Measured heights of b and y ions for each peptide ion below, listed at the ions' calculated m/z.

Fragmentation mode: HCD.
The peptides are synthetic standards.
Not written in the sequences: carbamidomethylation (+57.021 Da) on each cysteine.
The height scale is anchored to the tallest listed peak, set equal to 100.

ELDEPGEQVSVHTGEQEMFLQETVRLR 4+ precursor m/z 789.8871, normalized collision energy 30
	picco 175.119: 5 "y1"
	picco 243.134: 9 "b2"
	picco 358.161: 11 "b3"
	picco 487.203: 4 "b4"
	picco 646.861: 4 "y10++"
	picco 658.667: 5 "y16+++"
	picco 753.723: 4 "y19+++"
	picco 775.411: 5 "y12++"
	picco 796.409: 4 "y20+++"
	picco 839.424: 5 "y21+++"
	picco 858.431: 16 "y22+++"
	picco 868.443: 18 "y14++"
	picco 890.782: 100 "y23+++"
	picco 918.967: 21 "y15++"
	picco 972.138: 4 "y25+++"
	picco 987.497: 34 "y16++"
	picco 1037.031: 11 "y17++"
	picco 1080.547: 36 "y18++"
	picco 1130.081: 12 "y19++"
	picco 1194.110: 4 "y20++"
	picco 1287.142: 4 "y22++"

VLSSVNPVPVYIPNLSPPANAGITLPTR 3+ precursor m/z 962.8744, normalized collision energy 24
	picco 213.160: 1 "b2"
	picco 373.219: 9 "y3"
	picco 486.292: 4 "b5"
	picco 555.817: 2 "y11++"
	picco 587.351: 4 "y5"
	picco 600.335: 6 "b6"
	picco 604.343: 100 "y12++"
	picco 647.859: 7 "y13++"
	picco 697.388: 2 "b7"
	picco 757.457: 4 "y7"
	picco 796.456: 13 "b8"
	picco 809.949: 37 "y16++"
	picco 828.494: 2 "y8"
	picco 866.491: 4 "y17++"
	picco 942.537: 2 "y9"
	picco 992.578: 5 "b10"
	picco 1046.083: 6 "y20++"
	picco 1110.627: 8 "y11"
	picco 1144.144: 2 "y22++"
	picco 1155.641: 6 "b11"
	picco 1207.679: 50 "y12"
	picco 1250.700: 5 "y24++"
	picco 1268.725: 18 "b12"
	picco 1294.711: 15 "y13"
	picco 1407.795: 2 "y14"
	picco 1592.905: 1 "b15"
	picco 1618.891: 9 "y16"
	picco 1679.937: 4 "b16"

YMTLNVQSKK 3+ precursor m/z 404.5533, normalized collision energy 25
	picco 147.113: 8 "y1"
	picco 275.208: 3 "y2"
	picco 295.111: 11 "b2"
	picco 295.187: 4 "y5++"
	picco 352.208: 7 "y6++"
	picco 362.240: 15 "y3"
	picco 396.159: 5 "b3"
	picco 408.751: 17 "y7++"
	picco 459.274: 100 "y8++"
	picco 490.298: 18 "y4"
	picco 509.243: 1 "b4"
	picco 524.795: 53 "y9++"
	picco 589.367: 11 "y5"
	picco 623.286: 3 "b5"
	picco 703.410: 37 "y6"
	picco 816.494: 9 "y7"
	picco 917.541: 4 "y8"

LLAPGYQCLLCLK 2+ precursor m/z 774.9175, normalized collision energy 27
	picco 147.113: 1 "y1"
	picco 227.175: 17 "b2"
	picco 260.197: 1 "y2"
	picco 298.213: 6 "b3"
	picco 420.228: 4 "y3"
	picco 533.312: 2 "y4"
	picco 626.315: 100 "y10++"
	picco 661.833: 34 "y11++"
	picco 806.426: 3 "y6"
	picco 934.485: 3 "y7"
	picco 1097.548: 2 "y8"
	picco 1154.570: 3 "y9"
	picco 1251.622: 17 "y10"
	picco 1322.660: 4 "y11"

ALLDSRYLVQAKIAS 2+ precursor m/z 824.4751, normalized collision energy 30
	picco 177.087: 2 "y2"
	picco 185.128: 17 "b2"
	picco 290.171: 2 "y3"
	picco 298.213: 2 "b3"
	picco 413.239: 3 "b4"
	picco 418.266: 11 "y4"
	picco 466.764: 3 "b8++"
	picco 489.303: 8 "y5"
	picco 516.298: 4 "b9++"
	picco 580.327: 10 "b10++"
	picco 615.846: 8 "b11++"
	picco 617.362: 3 "y6"
	picco 618.359: 8 "y11++"
	picco 656.373: 4 "b6"
	picco 679.893: 9 "b12++"
	picco 716.430: 3 "y7"
	picco 732.414: 2 "y13++"
	picco 736.435: 100 "b13++"
	picco 771.954: 47 "b14++"
	picco 819.436: 6 "b7"
	picco 932.520: 22 "b8"
	picco 1031.588: 44 "b9"
	picco 1159.647: 42 "b10"
	picco 1230.684: 54 "b11"
	picco 1358.779: 13 "b12"